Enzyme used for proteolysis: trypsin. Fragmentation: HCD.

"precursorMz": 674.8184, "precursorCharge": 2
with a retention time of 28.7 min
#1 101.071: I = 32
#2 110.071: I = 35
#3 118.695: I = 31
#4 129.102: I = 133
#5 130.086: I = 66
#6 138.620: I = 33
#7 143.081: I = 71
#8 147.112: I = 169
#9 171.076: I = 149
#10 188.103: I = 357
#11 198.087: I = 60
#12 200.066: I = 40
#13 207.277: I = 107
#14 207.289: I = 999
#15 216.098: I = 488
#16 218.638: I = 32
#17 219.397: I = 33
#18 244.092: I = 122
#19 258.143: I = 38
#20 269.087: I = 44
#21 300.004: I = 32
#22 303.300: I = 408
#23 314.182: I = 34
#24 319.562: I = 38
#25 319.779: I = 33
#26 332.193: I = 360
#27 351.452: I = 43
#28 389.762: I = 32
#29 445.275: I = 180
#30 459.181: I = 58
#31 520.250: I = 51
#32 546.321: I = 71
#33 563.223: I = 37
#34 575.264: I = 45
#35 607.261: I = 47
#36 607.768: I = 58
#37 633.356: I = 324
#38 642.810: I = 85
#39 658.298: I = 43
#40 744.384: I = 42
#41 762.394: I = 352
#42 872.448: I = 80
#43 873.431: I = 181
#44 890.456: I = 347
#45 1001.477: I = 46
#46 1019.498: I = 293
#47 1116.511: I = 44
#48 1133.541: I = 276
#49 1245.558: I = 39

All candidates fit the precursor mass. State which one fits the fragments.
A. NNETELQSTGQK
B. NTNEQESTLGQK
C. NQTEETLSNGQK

It is B, NTNEQESTLGQK. Matches among the b and y ions: 4 for A, 11 for B and 2 for C.

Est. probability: 99%
Peak identities:
147.11 y_1
332.19 y_3
445.28 y_4
546.32 y_5
633.36 y_6
762.39 y_7
890.46 y_8
1019.50 y_9
1133.54 y_10
216.10 b_2
459.18 b_4
129.10 y_1-H2O
130.09 y_1-NH3
258.14 y_2-NH3
314.18 y_3-H2O
744.38 y_7-H2O
872.45 y_8-H2O
873.43 y_8-NH3
1001.48 y_9-H2O
1116.51 y_10-NH3
198.09 b_2-H2O
188.10 a_2
244.09 int NE
101.07 Q immonium